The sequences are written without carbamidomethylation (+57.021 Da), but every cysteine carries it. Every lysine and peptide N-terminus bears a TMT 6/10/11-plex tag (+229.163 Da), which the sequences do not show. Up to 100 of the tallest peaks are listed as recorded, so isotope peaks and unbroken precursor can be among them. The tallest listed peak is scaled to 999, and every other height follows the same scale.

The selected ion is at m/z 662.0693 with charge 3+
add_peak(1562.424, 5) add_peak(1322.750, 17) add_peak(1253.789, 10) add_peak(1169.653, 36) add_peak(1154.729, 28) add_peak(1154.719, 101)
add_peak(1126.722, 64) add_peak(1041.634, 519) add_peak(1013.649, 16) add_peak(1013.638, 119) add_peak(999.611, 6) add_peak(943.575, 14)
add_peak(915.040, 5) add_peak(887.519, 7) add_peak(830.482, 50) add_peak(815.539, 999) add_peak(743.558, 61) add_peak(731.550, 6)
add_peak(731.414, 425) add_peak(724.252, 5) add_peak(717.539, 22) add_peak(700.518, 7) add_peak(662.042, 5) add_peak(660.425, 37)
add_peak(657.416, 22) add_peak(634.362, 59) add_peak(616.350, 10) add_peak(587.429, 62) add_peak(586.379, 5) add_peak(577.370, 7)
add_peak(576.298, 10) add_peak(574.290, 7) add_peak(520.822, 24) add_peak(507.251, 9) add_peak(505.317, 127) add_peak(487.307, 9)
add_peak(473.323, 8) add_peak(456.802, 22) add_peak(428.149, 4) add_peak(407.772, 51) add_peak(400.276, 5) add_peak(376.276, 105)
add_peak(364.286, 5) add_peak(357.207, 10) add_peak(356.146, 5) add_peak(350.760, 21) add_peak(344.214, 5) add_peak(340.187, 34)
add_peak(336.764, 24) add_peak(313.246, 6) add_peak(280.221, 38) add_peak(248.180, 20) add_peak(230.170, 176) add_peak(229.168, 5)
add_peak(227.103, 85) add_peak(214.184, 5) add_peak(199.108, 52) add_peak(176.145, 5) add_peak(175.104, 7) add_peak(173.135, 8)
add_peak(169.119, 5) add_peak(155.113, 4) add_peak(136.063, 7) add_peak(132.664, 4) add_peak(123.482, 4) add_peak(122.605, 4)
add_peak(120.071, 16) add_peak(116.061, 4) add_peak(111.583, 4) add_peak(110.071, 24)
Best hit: KLDPEIVPEEK
ID confidence: confident, 99%
Close rivals: none in contention
Elemental formula: C82[13C]12H157N16[15N]3O26
Monoisotopic mass: 1983.1861 Da
Matched intensity: 84%
Protein: mRNA cap guanine-N(7) methyltransferase (RNMT, O43148)
Position in protein: 83-93
Taxon: Homo sapiens
Precursor neutral mass: 1983.186 Da
What each peak is: 199.108 [PE-CO internal]; 227.103 [PE internal]; 230.170 [intact tag]; 340.187 [PEI internal]; 350.760 [b2++]; 356.146 [PEE internal]; 357.207 [y4-H2O++]; 376.276 [y1]; 456.802 [b4++]; 487.307 [y2-H2O]; 505.317 [y2]; 587.429 [b1]; 616.350 [y3-H2O]; 634.362 [y3]; 700.518 [b2]; 731.414 [y4]; 815.539 [b3]; 830.482 [y5]; 943.575 [y6]; 1013.638 [a5]; 1041.634 [b5]; 1126.722 [a6]; 1154.719 [b6]; 1169.653 [y8]; 1253.789 [b7]

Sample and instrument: Organism(s): Homo sapiens. Conditions of this sample: material: secretome (cell culture supernatant). The protease here was trypsin. Instrument of acquisition: Q Exactive.